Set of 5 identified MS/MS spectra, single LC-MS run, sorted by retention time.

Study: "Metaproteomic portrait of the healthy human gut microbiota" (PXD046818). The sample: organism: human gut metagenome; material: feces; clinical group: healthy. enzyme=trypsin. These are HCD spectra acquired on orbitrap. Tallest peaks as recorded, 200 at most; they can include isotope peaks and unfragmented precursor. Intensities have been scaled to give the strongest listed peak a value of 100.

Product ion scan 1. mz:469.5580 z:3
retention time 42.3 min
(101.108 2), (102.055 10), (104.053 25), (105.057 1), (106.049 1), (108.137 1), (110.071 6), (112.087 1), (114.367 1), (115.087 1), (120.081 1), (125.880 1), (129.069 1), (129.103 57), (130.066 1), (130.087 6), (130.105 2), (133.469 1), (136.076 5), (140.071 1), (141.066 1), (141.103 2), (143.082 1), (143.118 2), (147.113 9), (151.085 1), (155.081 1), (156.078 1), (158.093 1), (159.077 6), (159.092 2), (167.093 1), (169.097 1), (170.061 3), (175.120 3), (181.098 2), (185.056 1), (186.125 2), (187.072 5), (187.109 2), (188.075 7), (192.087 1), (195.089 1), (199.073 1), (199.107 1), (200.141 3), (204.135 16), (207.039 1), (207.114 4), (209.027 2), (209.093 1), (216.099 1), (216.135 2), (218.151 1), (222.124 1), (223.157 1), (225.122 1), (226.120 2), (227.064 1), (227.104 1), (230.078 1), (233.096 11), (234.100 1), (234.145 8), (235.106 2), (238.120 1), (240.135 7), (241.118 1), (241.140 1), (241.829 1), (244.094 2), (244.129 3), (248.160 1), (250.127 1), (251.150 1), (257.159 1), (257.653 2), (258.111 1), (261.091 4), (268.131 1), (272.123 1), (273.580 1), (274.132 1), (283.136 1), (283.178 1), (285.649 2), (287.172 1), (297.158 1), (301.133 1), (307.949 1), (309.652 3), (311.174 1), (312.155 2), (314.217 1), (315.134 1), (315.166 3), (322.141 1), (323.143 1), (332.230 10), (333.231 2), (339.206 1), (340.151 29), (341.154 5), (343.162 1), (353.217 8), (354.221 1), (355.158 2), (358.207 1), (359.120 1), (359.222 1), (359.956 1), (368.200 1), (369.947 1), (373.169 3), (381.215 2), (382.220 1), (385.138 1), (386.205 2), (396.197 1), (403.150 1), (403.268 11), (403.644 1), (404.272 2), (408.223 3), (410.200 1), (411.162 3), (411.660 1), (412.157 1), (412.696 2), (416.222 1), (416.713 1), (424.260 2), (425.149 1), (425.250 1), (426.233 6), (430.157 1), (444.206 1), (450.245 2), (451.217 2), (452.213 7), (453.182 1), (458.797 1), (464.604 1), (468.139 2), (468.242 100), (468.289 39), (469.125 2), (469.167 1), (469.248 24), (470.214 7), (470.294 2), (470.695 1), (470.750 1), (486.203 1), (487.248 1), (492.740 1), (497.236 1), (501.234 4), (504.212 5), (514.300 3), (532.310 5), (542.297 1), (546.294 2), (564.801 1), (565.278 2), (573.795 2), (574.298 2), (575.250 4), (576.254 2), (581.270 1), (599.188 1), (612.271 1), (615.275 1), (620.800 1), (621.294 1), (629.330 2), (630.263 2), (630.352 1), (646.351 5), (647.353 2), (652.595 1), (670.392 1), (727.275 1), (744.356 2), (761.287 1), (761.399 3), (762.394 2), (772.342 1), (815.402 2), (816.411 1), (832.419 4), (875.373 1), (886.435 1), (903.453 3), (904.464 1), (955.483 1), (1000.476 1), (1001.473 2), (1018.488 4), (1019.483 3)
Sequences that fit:
1. MEKDAADNEAKGK [0.99]
Annotated peaks: 129.103 y1-H2O+ | 104.053 Imm-M | 204.135 y2+ | 233.096 a2+ | 403.268 y4+ | 102.055 Imm-E | 332.230 y3+ | 147.113 y1+ | 130.087 y1-NH3+ | 504.212 b4+ | 646.351 y6+ | 532.310 y5+ | 501.234 y10-NH3++ | 261.091 b2+ | 1018.488 y10+ | 575.250 b5+ | 832.419 y8+ | 514.300 y5-H2O+ | 315.166 y6-NH3++ | 903.453 y9+ | 1019.483 y10+ M+1 | 186.125 y2-H2O+ | 573.795 y11++ | 244.094 b4-NH3++ | 386.205 internal KDAA | 744.356 y7-NH3+ | 130.105 y1-H2O+ M+1 | 629.330 y6-NH3+ | 647.353 y6+ M+1 | 576.254 b5+ M+1 | 257.653 y5-H2O++ | 333.231 y3+ M+1 | 404.272 y4+ M+1 | 101.108 Imm-K | 187.109 y2-NH3+ | 565.278 y11-NH3++ | 574.298 y11++ M+1 | 486.203 b4-H2O+ | 314.217 y3-H2O+ | 359.120 internal DNE | 105.057 Imm-M M+1 | 234.100 a2+ M+1 | 315.134 b6-NH3++ | 416.713 y8++ | 258.111 internal DAA | 430.157 internal ADNE | 1000.476 y10-H2O+ | 904.464 y9+ M+1 | 886.435 y9-NH3+

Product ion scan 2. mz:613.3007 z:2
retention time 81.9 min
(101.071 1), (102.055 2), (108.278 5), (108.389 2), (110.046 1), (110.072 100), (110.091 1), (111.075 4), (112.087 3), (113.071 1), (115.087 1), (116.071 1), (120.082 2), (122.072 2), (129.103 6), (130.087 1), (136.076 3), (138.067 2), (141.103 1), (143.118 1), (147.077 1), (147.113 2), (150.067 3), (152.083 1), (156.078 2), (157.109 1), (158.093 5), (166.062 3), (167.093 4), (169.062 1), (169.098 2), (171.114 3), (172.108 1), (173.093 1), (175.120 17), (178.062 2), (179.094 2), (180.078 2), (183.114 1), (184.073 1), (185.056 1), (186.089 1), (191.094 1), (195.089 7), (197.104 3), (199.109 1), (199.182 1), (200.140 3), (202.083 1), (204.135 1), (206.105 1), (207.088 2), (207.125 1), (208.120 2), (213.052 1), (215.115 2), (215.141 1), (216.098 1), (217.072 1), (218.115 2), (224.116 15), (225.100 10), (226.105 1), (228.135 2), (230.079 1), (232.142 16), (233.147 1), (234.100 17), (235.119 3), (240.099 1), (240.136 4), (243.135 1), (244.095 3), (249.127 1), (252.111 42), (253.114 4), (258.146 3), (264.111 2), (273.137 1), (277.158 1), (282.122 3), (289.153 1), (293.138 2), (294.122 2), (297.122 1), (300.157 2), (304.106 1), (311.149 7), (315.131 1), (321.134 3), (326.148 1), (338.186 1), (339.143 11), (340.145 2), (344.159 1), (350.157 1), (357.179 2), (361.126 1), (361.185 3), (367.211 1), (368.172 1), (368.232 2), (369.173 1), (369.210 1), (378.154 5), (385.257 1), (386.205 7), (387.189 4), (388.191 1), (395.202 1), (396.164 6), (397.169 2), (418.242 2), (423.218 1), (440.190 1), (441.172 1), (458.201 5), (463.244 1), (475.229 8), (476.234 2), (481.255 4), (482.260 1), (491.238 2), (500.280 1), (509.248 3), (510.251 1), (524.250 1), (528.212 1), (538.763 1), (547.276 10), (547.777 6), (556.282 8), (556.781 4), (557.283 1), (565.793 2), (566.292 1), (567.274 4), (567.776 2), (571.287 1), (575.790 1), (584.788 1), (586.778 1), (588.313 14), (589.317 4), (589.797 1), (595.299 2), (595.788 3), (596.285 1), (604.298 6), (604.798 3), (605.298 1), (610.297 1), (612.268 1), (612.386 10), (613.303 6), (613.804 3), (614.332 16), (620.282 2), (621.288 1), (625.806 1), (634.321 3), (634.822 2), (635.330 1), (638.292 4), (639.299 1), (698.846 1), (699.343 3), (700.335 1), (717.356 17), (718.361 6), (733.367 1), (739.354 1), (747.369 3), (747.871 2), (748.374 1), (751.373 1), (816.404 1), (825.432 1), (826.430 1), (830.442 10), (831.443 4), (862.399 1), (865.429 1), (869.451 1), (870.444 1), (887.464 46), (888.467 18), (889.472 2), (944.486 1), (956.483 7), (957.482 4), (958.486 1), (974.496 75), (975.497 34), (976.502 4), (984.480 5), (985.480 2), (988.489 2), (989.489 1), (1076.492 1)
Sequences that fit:
1. GGHSGLEINEGR [0.99]
Annotated peaks: 110.072 Imm-H | 974.496 y9+ | 887.464 y8+ | 252.111 b3+ | 975.497 y9+ M+1 | 888.467 y8+ M+1 | 234.100 b3-H2O+ | 175.120 y1+ | 717.356 y6+ | 232.142 y2+ | 224.116 a3+ | 588.313 y5+ | 339.143 b4+ | 225.100 internal HS | 830.442 y7+ | 547.276 y10-H2O++ | 475.229 y4+ | 556.282 y10++ | 195.089 internal GH | 956.483 y9-H2O+ | 311.149 a4+ | 604.298 prec-H2O++ | 396.164 b5+ | 613.303 prec++ | 547.777 y10-H2O++ M+1 | 718.361 y6+ M+1 | 378.154 b5-H2O+ | 158.093 y1-NH3+ | 458.201 y4-NH3+ | 556.781 y10++ M+1 | 957.482 y9-H2O+ M+1 | 638.292 b7+ | 111.075 Imm-H M+1 | 387.189 internal SGLE | 240.136 internal SGL-H2O | 976.502 y9+ M+2 | 831.443 y7+ M+1 | 253.114 b3+ M+1 | 481.255 a6+ | 589.317 y5+ M+1 | 167.093 internal GH-CO | 509.248 b6+ | 282.122 internal GHS | 244.095 internal NE | 112.087 Imm-R-NH3 | 321.134 b4-H2O+ | 613.804 prec++ M+1 | 258.146 internal SGL | 197.104 internal HS-CO | 604.798 prec-H2O++ M+1 | 699.343 y6-H2O+ | 361.185 y3+ | 171.114 internal GL | 200.140 internal IN-CO | 300.157 internal GLE | 215.115 y2-NH3+ | 228.135 internal IN | 264.111 internal GHS-H2O | 102.055 Imm-E | 491.238 b6-H2O+ | 889.472 y8+ M+2 | 207.088 internal HS-H2O | 357.179 internal EIN | 620.282 b7-H2O+ | 476.234 y4+ M+1 | 397.169 b5+ M+1 | 340.145 b4+ M+1 | 344.159 y3-NH3+ | 870.444 y8-NH3+ | 143.118 internal GL-CO | 751.373 b8+ | 243.135 internal LE | 233.147 y2+ M+1 | 571.287 y5-NH3+ | 610.297 a7+ | 368.172 a5+ | 482.260 a6+ M+1 | 700.335 y6-NH3+ | 639.299 b7+ M+1 | 958.486 y9-H2O+ M+2 | 869.451 y8-H2O+ | 226.105 internal HS M+1 | 575.790 y11-H2O++ | 216.098 internal NE-CO | 510.251 b6+ M+1 | 157.109 y1-H2O+ | 621.288 b7-H2O+ M+1 | 605.298 prec-H2O++ M+2 | 215.141 internal LE-CO | 584.788 y11++ | 865.429 b9+ | 733.367 b8-H2O+ | 557.283 y10++ M+2 | 388.191 internal SGLE M+1

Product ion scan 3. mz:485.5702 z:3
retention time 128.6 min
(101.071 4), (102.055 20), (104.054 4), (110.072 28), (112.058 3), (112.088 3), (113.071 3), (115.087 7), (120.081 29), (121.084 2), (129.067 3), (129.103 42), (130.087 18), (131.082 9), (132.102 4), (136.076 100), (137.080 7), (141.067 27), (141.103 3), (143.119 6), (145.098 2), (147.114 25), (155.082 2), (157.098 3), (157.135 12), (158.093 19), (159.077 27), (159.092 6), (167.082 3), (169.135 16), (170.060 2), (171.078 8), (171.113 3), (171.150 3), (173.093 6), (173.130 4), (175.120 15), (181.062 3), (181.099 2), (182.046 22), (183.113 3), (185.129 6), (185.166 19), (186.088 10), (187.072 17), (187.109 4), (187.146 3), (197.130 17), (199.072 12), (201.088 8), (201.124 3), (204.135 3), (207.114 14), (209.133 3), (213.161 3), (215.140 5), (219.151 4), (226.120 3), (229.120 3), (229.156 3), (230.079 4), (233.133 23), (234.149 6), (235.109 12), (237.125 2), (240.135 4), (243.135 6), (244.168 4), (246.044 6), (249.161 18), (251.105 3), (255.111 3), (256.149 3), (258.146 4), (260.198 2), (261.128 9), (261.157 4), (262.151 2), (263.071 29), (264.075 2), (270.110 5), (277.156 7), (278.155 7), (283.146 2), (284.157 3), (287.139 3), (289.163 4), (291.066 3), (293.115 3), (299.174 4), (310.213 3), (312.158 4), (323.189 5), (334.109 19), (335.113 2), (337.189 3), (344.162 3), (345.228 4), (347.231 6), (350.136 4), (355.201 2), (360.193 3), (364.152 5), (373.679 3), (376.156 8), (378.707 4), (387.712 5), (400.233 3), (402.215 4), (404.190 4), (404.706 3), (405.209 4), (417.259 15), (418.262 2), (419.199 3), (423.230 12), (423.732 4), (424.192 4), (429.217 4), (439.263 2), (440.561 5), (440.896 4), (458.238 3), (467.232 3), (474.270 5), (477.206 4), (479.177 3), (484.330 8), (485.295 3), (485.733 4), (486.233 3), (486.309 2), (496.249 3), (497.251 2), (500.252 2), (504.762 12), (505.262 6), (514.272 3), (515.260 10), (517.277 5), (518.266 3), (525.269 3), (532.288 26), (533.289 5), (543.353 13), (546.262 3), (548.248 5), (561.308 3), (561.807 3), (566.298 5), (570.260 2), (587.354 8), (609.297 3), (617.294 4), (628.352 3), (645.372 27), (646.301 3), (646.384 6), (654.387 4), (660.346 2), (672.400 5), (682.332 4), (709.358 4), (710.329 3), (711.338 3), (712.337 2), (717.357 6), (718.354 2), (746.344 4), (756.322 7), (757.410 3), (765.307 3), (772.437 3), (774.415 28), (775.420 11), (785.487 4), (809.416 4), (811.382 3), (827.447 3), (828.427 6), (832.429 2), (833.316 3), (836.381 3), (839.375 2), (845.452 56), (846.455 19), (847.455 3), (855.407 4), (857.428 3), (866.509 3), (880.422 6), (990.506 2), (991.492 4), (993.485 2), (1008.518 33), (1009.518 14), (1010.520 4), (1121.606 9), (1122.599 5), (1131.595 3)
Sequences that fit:
1. ADM[Oxidation]LYAEIDRNK [0.99]
Annotated peaks: 136.076 Imm-Y | 845.452 y7+ | 129.103 y1-H2O+ | 1008.518 y8+ | 263.071 internal DM[Oxidation] | 774.415 y6+ | 159.077 a2+ | 645.372 y5+ | 532.288 y4+ | 147.114 y1+ | 233.133 internal M[Oxidation]L-CO | 102.055 Imm-E | 334.109 b3+ | 846.455 y7+ M+1 | 249.161 internal LY-CO | 130.087 y1-NH3+ | 187.072 b2+ | 417.259 y3+ | 1009.518 y8+ M+1 | 207.114 internal YA-CO | 504.762 y8++ | 235.109 internal YA | 423.230 y7++ | 775.420 y6+ M+1 | 515.260 y4-NH3+ | 261.128 internal M[Oxidation]L | 131.082 y2++ | 1121.606 y9+ | 201.088 internal AE | 376.156 internal DM[Oxidation]L | 137.080 Imm-Y M+1 | 277.156 internal LY | 173.093 internal AE-CO | 505.262 y8++ M+1 | 828.427 y7-NH3+ | 243.135 internal EI | 215.140 internal EI-CO | 270.110 b3-CH4SO+ | 323.189 y5++ | 387.712 y6++ | 533.289 y4+ M+1 | 1122.599 y9+ M+1 | 364.152 internal YAE | 424.192 internal M[Oxidation]LY | 423.732 y7++ M+1 | 104.054 Imm-M | 378.707 y6-H2O++ | 617.294 b6-CH4SO+ | 991.492 y8-NH3+ | 261.157 y2+ | 1010.520 y8+ M+2 | 746.344 b7-CH4SO+ | 628.352 y5-NH3+ | 496.249 y8-NH3++ | 561.308 y9++ | 561.807 y9++ M+1 | 201.124 internal ID-CO | 546.262 b5-CH4SO+ | 400.233 y3-NH3+ | 209.133 y3++ | 847.455 y7+ M+2 | 827.447 y7-H2O+ | 514.272 y4-H2O+ | 229.120 internal ID | 112.088 Imm-R-NH3 | 264.075 internal DM[Oxidation] M+1 | 990.506 y8-H2O+ | 335.113 b3+ M+1 | 418.262 y3+ M+1

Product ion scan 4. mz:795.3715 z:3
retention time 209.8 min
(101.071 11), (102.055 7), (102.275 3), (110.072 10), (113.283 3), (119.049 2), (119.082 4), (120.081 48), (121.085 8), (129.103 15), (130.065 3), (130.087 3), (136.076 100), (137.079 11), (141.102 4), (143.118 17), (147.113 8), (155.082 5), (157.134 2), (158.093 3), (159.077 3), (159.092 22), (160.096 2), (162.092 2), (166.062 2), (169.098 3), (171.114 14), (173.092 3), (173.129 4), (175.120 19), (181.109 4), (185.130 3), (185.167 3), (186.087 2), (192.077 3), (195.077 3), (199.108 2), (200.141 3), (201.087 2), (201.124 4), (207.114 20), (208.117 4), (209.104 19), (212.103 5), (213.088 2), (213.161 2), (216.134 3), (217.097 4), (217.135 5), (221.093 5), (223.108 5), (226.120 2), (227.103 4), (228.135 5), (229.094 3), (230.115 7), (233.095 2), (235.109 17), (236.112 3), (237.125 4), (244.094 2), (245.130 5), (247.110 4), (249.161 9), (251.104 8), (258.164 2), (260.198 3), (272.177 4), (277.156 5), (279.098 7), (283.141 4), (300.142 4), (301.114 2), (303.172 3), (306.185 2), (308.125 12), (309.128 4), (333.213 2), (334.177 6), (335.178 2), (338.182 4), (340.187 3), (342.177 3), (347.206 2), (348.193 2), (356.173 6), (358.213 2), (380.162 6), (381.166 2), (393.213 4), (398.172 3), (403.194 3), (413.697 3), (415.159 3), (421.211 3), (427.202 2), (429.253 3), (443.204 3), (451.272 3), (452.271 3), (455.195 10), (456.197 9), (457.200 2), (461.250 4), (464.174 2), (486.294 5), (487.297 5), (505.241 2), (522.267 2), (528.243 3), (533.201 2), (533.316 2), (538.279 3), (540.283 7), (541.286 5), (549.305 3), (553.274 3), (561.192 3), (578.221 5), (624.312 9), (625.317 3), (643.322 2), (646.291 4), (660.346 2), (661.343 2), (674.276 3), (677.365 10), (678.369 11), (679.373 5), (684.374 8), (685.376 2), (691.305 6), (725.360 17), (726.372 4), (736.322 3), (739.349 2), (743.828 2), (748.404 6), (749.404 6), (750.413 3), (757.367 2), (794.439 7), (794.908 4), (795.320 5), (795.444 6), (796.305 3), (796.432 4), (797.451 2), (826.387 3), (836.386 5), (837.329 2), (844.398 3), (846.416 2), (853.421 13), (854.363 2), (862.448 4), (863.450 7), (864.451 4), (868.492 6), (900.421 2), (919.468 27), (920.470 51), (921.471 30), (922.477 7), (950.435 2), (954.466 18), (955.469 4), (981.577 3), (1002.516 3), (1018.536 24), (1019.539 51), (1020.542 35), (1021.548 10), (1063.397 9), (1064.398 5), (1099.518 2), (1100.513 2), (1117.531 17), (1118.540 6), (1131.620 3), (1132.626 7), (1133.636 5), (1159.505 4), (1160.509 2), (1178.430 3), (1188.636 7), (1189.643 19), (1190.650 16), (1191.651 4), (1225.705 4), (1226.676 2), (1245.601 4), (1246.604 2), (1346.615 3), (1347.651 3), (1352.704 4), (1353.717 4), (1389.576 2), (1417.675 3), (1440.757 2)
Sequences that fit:
1. YDANNIYLATQYTQTYNATR [0.90]
Annotated peaks: 136.076 Imm-Y | 175.120 y1+ | 954.466 y8+ | 1117.531 y9+ | 725.360 y6+ | 853.421 y7+ | 101.071 Imm-Q | 137.079 Imm-Y M+1 | 624.312 y5+ | 251.104 a2+ | 279.098 b2+ | 691.305 b6+ | 1118.540 y9+ M+1 | 836.386 y7-NH3+ | 578.221 b5+ | 1245.601 y10+ | 461.250 y4+ | 955.469 y8+ M+1 | 158.093 y1-NH3+ | 342.177 internal NNI | 561.192 b5-NH3+ | 625.317 y5+ M+1 | 674.276 b6-NH3+ | 415.159 internal DANN | 1417.675 y12+ | 347.206 y3+ | 348.193 internal YLA | 1100.513 y9-NH3+ | 854.363 b7+ | 301.114 internal DAN | 1246.604 y10+ M+1 | 950.435 b8-NH3+ | 464.174 b4+ | 757.367 y13-NH3++ | 1099.518 y9-H2O+ | 505.241 internal NNIY

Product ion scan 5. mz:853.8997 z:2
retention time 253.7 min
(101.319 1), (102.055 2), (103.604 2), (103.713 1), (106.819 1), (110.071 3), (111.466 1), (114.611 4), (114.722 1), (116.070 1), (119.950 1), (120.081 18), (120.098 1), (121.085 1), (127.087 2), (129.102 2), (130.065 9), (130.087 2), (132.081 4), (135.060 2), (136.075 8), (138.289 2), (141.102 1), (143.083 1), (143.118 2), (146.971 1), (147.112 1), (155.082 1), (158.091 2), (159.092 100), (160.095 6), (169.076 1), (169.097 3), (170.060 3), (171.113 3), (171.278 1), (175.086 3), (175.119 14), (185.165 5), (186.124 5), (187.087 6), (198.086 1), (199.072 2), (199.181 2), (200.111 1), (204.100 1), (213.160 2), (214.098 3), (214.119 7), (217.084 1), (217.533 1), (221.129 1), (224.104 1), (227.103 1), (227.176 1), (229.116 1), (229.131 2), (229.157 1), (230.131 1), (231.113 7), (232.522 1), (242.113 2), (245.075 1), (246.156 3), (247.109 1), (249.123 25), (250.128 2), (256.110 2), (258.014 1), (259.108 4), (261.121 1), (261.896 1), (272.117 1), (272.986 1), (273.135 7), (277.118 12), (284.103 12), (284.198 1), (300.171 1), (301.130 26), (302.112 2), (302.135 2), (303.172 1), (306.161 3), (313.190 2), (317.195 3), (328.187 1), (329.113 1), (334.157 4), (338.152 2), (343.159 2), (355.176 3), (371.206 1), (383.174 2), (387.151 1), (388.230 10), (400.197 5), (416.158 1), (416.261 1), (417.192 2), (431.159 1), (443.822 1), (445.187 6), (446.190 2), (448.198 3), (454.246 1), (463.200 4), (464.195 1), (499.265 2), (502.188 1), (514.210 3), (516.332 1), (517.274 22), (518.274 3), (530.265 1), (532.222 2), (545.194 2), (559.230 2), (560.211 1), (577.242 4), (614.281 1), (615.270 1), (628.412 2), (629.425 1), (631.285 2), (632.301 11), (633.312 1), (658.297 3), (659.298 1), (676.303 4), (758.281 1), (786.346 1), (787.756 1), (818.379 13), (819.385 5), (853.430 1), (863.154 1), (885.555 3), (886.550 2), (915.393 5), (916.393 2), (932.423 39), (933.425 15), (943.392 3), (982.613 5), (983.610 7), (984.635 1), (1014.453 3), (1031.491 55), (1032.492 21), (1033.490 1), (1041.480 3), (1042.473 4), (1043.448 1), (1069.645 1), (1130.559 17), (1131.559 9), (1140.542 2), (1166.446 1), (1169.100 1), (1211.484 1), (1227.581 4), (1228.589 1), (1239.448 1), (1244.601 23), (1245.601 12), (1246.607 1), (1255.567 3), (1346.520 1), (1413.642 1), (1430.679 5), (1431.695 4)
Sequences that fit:
1. EFWNVVNWDEAAAR [0.99]
Annotated peaks: 159.092 Imm-W | 1031.491 y9+ | 932.423 y8+ | 301.130 internal WN | 249.123 a2+ | 1244.601 y11+ | 517.274 y5+ | 1032.492 y9+ M+1 | 120.081 Imm-F | 1130.559 y10+ | 933.425 y8+ M+1 | 175.119 y1+ | 818.379 y7+ | 277.118 b2+ | 1245.601 y11+ M+1 | 632.301 y6+ | 388.230 y4+ | 1131.559 y10+ M+1 | 214.119 internal NV | 273.135 internal WN-CO | 445.187 b3-H2O+ | 160.095 Imm-W M+1 | 915.393 y8-NH3+ | 1430.679 y12+ | 186.124 internal NV-CO | 400.197 internal WNV | 819.385 y7+ M+1 | 463.200 b3+ | 577.242 b4+ | 676.303 b5+ | 259.108 b2-H2O+ | 334.157 internal FW | 1227.581 y11-NH3+ | 518.274 y5+ M+1 | 317.195 y3+ | 448.198 internal FWN | 658.297 b5-H2O+ | 246.156 y2+ | 306.161 internal FW-CO | 916.393 y8-NH3+ M+1 | 302.112 internal WD | 302.135 internal WN M+1 | 559.230 b4-H2O+ | 250.128 a2+ M+1 | 313.190 internal NVV | 229.131 y2-NH3+ | 102.055 a1+ | 343.159 internal EAAA | 158.091 y1-NH3+ | 499.265 y5-H2O+ | 446.190 b3-H2O+ M+1 | 121.085 Imm-F M+1 | 659.298 b5-H2O+ M+1 | 615.270 y6-NH3+ | 1246.607 y11+ M+2 | 1228.589 y11-NH3+ M+1 | 245.075 internal DE | 300.171 y3-NH3+ | 560.211 b4-NH3+ | 1033.490 y9+ M+2 | 387.151 internal DEAA | 431.159 internal WDE | 416.158 internal NWD | 371.206 y4-NH3+ | 143.083 internal AA